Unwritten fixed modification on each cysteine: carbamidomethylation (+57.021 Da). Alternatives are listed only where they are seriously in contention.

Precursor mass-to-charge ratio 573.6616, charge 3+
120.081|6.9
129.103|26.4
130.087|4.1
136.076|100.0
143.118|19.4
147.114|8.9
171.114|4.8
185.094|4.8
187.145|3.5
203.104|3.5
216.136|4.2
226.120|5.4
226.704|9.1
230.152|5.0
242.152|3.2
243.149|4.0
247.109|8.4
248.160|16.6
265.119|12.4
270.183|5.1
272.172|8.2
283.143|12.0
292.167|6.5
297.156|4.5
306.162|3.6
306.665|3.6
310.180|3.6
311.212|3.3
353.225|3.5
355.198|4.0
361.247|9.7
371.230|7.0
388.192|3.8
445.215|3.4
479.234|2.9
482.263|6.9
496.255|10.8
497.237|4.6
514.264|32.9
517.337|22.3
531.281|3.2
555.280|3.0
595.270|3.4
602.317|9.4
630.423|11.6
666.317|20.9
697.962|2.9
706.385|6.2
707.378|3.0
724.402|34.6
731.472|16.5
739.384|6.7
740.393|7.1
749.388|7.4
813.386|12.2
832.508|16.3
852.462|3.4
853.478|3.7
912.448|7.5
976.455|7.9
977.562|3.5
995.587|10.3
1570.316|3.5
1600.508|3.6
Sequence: KNPSSPLYTTLGVITK 0.99
Theoretical neutral mass: 1717.9614 Da
Mass error: +0.9 ppm
Bonds covered: 11 of 15
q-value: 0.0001
Organism: Homo sapiens
Observed mass: 1717.963 Da
Residues the ladder does not order: K1-N2, P3-S5, G12-V13
Fragment matches: 136.08 is imm(Y), 724.40 is b7, 514.26 is b5, 129.10 is y1-H2O, 517.34 is y5, 143.12 is int(LG-CO), 248.16 is y2, 731.47 is y7, 832.51 is y8, 265.12 is int(YT), 630.42 is y6, 496.26 is b5-H2O, 995.59 is y9, 361.25 is y3, 147.11 is y1, 247.11 is int(YT-H2O), 371.23 is int(TLGV), 482.26 is int(PSSPL), 706.39 is b7-H2O, 226.12 is b2-NH3, 270.18 is int(LGV), 230.15 is y2-H2O, 185.09 is int(PS), 171.11 is int(LG), 497.24 is b5-NH3, 297.16 is b6-H2O++, 130.09 is y1-NH3, 243.15 is b2, 306.16 is b6++, 977.56 is y9-H2O, 203.10 is int(TT), 707.38 is b7-NH3

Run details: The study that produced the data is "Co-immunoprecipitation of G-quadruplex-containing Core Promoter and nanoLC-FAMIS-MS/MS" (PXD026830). Organism(s): Homo sapiens. The sample: strain: HEK293T; material: nuclear extract; extract: pull-down with biotinylated G4-containing core promoter DNA; treatment: vehicle (DMSO). The peptides come from proteins digested with trypsin. Measured on Orbitrap Exploris 480 (HCD).